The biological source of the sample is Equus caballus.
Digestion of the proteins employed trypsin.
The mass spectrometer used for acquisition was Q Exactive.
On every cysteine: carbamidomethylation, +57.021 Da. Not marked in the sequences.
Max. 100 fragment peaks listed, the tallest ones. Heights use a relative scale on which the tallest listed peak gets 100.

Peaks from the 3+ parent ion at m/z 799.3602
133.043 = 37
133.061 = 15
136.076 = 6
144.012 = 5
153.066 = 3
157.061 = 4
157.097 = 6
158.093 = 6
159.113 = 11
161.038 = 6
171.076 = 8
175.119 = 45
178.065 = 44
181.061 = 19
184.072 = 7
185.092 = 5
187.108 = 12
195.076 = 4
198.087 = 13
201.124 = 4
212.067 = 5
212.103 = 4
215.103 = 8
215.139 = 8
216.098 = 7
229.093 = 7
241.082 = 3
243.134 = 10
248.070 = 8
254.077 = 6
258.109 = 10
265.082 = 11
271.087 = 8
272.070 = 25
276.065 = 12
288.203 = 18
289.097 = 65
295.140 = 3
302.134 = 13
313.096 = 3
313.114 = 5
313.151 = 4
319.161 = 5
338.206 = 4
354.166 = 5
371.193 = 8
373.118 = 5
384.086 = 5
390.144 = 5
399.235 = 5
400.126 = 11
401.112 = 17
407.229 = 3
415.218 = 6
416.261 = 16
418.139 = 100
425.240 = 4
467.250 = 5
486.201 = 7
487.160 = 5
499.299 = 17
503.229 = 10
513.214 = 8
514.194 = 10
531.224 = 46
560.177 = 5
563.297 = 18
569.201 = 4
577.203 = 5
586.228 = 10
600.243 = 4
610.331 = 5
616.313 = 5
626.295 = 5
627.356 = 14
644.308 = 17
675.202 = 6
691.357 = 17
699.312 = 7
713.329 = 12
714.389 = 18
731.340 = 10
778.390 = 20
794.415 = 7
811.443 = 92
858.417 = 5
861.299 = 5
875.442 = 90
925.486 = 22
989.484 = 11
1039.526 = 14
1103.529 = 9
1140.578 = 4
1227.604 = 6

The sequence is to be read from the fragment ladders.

Since the precursor at m/z 799.3602 has charge 3+, its neutral mass is 2395.059 Da.

y series, read from the C-terminus, beginning at water plus a proton (19.018):
y1 175.119: +156.101 = R
y2 288.203: +113.084 = L/I
y3 416.261: +128.058 = Q
y4 563.297: +147.036 = M(+15.99)
y5 691.357: +128.060 = Q
y6 778.390: +87.033 = S
y7 875.442: +97.052 = P
y8 989.484: +114.042 = N
y9 1103.529: +114.045 = N
Mass difference, last y ion to MH+: 1292.54 = a stretch of undetermined residues

Beginning at a proton (1.007), read the b ions from the N-terminus:
b2 289.097: +288.090 = a gap that could be C(+57.02) + Q
b3 418.139: +129.042 = E
b4 531.224: +113.085 = L/I
b5 644.308: +113.084 = L/I
b6 731.340: +87.032 = S

Joining the ladders at b 731.340 and y 1103.529: 562.20 = a stretch of undetermined residues

Reading, N- to C-terminus: [288.090 Da]ELLS[562.20 Da]NNPSQM(ox)QLR (unresolved stretches are given as masses). I and L are not distinguished.

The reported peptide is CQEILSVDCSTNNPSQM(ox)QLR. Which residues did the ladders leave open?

288.090 Da is C(cam)Q, whose residues add up to 288.089.
562.20 Da is VDC(cam)ST, whose residues add up to 562.206.
Calculated mass 2395.057 Da; observed 2395.059 Da.

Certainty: 99%
Annotation: 133.043: a_1, 157.097: internal PS-CO, 158.093: y_1-NH3, 159.113: internal SV-CO, 175.119: y_1, 185.092: internal PS, 187.108: internal SV, 198.087: internal TN-H2O, 201.124: internal LS, 212.103: internal NP, 215.103: internal VD, 215.139: internal EI-CO, 216.098: internal TN, 229.093: internal NN, 243.134: internal EI, 248.070: internal CS, 258.109: internal QE, 271.087: b_2-H2O, 272.070: b_2-NH3, 276.065: internal DC, 288.203: y_2, 289.097: b_2, 295.140: internal PSQ-H2O, 302.134: internal SVD, 313.151: internal PSQ, 371.193: internal QEI, 390.144: a_3, 399.235: y_3-NH3, 400.126: b_3-H2O, 401.112: b_3-NH3, 415.218: internal LSVD, 416.261: y_3, 418.139: b_3, 499.299: y_4-CH4SO, 503.229: a_4, 513.214: b_4-H2O, 514.194: b_4-NH3, 531.224: b_4, 563.297: y_4, 616.313: a_5, 626.295: b_5-H2O, 627.356: y_5-CH4SO, 644.308: b_5, 691.357: y_5, 713.329: b_6-H2O, 714.389: y_6-CH4SO, 731.340: b_6, 778.390: y_6, 811.443: y_7-CH4SO, 858.417: y_7-NH3, 875.442: y_7, 925.486: y_8-CH4SO, 989.484: y_8, 1039.526: y_9-CH4SO, 1103.529: y_9, 1140.578: y_10-CH4SO, 1227.604: y_11-CH4SO